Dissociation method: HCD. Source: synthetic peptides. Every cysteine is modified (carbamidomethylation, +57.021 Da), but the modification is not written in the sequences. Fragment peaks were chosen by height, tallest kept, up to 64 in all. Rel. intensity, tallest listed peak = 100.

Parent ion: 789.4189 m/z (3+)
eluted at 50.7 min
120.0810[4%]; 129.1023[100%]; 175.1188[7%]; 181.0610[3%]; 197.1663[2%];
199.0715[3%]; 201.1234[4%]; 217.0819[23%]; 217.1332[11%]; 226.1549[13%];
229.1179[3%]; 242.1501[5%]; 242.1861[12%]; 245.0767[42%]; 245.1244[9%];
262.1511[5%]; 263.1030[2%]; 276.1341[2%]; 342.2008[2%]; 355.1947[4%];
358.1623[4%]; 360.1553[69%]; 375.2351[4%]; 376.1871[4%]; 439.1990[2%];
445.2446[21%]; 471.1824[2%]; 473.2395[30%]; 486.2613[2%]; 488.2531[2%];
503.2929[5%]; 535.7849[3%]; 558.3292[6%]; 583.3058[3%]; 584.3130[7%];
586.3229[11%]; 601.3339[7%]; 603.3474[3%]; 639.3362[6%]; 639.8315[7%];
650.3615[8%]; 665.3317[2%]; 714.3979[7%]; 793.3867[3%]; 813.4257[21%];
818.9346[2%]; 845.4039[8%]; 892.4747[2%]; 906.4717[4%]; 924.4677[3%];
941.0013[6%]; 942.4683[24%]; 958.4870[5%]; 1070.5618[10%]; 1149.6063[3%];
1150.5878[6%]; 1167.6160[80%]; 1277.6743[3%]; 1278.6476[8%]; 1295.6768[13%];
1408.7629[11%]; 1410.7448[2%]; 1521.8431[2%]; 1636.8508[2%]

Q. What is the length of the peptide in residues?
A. The peptide has 19 residues.

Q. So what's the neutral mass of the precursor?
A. By the relation M = (m/z − 1.00728) × 3, M is 2365.235 Da.

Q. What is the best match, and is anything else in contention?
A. DELKPFDILQPKEYFQLSR
Reliability: 99%

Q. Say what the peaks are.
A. 120.0810 [imm F] | 175.1188 [y1] | 201.1234 [int. LS] | 217.0819 [a2] | 226.1549 [int. KP] | 229.1179 [int. DI] | 242.1501 [int. LQ] | 242.1861 [int. LK] | 245.0767 [b2] | 245.1244 [y2-NH3] | 262.1511 [y2] | 263.1030 [int. FD] | 276.1341 [int. FQ] | 342.2008 [int. DIL] | 355.1947 [int. PKE] | 358.1623 [b3] | 360.1553 [int. PFD] | 375.2351 [y3] | 376.1871 [int. FDI] | 439.1990 [int. YFQ] | 473.2395 [int. PFDI] | 486.2613 [b4] | 488.2531 [int. KPFD] | 503.2929 [y4] | 535.7849 [y8++] | 583.3058 [b5] | 584.3130 [y9++] | 586.3229 [int. PFDIL] | 639.3362 [y10-H2O++] | 650.3615 [y5] | 665.3317 [int. PKEYF] | 793.3867 [int. PKEYFQ] | 813.4257 [y6] | 818.9346 [y13++] | 845.4039 [b7] | 892.4747 [y14++] | 941.0013 [y15++] | 942.4683 [y7] | 958.4870 [b8] | 1070.5618 [y8] | 1149.6063 [y9-H2O] | 1150.5878 [y9-NH3] | 1167.6160 [y9] | 1277.6743 [y10-H2O] | 1295.6768 [y10] | 1408.7629 [y11] | 1521.8431 [y12]

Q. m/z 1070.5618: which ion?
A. Ion: y8. m/z: 1070.5618. Corresponds to the last 8 residues (KEYFQLSR), charge 1+.